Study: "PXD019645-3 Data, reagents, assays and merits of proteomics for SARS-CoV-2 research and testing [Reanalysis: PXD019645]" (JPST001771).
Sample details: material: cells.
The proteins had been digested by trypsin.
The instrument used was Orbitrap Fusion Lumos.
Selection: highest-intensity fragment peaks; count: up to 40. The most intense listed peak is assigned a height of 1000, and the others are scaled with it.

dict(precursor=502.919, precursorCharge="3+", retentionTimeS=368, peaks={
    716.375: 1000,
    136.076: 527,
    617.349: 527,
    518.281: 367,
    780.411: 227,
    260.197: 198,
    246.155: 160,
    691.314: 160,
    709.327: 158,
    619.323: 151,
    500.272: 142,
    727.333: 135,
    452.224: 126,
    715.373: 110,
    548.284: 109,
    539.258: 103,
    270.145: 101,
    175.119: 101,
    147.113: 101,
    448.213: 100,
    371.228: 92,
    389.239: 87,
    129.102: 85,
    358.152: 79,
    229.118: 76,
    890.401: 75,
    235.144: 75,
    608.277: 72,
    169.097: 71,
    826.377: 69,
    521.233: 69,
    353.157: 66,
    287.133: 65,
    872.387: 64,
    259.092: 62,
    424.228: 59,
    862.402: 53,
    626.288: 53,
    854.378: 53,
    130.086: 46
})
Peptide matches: {"GTGHVSSTYVEELK": "confident"}
Mods: none
Formula: C65H103N17O24
Monoisotopic mass: 1505.7362 Da
Precursor neutral mass: 1505.735 Da
Stretches of unproven order: G1-H4
Ions assigned:
m/z 129.102: y1-H2O+
m/z 130.086: y1-NH3+
m/z 136.076: Y immonium
m/z 147.113: y1+
m/z 229.118: VE internal
m/z 259.092: EE internal
m/z 260.197: y2+
m/z 353.157: b4+
m/z 371.228: y3-H2O+
m/z 389.239: y3+
m/z 424.228: a5+
m/z 452.224: b5+
m/z 500.272: y4-H2O+
m/z 518.281: y4+
m/z 539.258: b6+
m/z 608.277: b7-H2O+
m/z 617.349: y5+
m/z 626.288: b7+
m/z 709.327: b8-H2O+
m/z 727.333: b8+
m/z 780.411: y6+
m/z 862.402: a9+
m/z 872.387: b9-H2O+
m/z 890.401: b9+